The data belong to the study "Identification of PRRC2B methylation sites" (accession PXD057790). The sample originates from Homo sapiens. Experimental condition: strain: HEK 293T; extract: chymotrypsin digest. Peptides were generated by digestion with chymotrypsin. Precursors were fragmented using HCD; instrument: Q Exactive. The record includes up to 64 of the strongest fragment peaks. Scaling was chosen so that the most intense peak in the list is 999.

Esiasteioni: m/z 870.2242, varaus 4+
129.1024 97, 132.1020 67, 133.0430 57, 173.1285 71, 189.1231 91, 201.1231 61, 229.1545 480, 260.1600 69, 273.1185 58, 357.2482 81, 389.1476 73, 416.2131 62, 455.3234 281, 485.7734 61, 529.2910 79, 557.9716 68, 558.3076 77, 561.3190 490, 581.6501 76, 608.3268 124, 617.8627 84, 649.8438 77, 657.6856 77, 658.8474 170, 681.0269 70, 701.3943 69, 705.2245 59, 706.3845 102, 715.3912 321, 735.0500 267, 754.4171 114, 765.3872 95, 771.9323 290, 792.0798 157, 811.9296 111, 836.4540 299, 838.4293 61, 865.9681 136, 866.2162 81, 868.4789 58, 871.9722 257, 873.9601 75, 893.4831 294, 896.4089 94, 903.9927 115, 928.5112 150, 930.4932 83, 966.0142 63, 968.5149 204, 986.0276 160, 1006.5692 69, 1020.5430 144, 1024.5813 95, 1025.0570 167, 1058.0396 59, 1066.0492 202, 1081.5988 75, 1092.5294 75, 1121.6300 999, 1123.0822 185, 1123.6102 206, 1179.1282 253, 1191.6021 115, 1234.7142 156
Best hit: KVTRKDGNASGTTLLEALDC(+57.02)ILPPTRPTDKPL
Conf.: confident, 99%
Chemical formula: C150H257N43O49S | Theoretical neutral mass: 3476.8661 Da | Precursor mass error: +0.5 ppm | Share of listed intensity explained: 73% | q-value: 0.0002 | Order not shown by the fragments: K1-A9, G11-T12, P24-D29
Interpreted peaks:
132.1020	y1
133.0430	C(cam) immonium
173.1285	int. VT-CO
201.1231	int. VT
229.1545	y2
273.1185	int. NAS
357.2482	y3
389.1476	int. LDC(+57.02)
485.7734	b9²⁺
529.2910	b10²⁺
557.9716	b16³⁺
558.3076	b16³⁺ M+1
561.3190	y10²⁺
581.6501	b17³⁺
608.3268	b12²⁺
617.8627	y11²⁺
649.8438	b13-H2O²⁺
657.6856	b19³⁺
658.8474	b13²⁺
706.3845	b14-H2O²⁺
715.3912	b14²⁺
754.4171	y13²⁺
771.9323	b15²⁺
811.9296	y14²⁺
836.4540	b16²⁺
865.9681	parent-NH3⁴⁺
866.2162	parent-NH3⁴⁺ M+1
868.4789	y15²⁺
871.9722	b17²⁺
903.9927	y16²⁺
928.5112	b18²⁺
968.5149	y17²⁺
986.0276	b19²⁺
1006.5692	y9-H2O
1024.5813	y9
1025.0570	y18²⁺
1066.0492	b20²⁺
1081.5988	y19²⁺
1121.6300	y10
1123.6102	y20-NH3²⁺
1179.1282	b22²⁺
1234.7142	y11